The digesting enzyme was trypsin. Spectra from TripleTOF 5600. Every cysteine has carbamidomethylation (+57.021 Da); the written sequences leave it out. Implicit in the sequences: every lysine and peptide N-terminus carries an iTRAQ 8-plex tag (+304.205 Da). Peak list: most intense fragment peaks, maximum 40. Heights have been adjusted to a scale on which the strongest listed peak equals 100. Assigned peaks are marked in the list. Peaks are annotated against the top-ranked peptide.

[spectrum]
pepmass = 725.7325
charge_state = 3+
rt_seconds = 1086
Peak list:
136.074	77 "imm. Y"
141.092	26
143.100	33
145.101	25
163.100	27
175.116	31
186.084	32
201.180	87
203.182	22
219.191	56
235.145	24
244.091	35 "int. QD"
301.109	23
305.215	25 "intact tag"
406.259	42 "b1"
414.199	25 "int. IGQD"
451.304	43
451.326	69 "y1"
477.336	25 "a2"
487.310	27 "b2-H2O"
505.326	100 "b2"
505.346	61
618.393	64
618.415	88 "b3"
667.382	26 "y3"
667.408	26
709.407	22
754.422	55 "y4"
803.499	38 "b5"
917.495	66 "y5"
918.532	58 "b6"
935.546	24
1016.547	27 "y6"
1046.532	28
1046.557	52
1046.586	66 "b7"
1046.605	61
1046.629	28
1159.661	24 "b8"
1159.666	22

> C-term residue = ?
K, lysine.

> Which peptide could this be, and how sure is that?
TVIGQDQIVYSTDK
Estimated probability: 99%

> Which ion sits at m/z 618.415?
mz=618.415; ion=b3; description=the first 3 residues (TVI), charge 1+

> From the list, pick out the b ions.
b1, b2, b3, b5, b6, b7 and b8.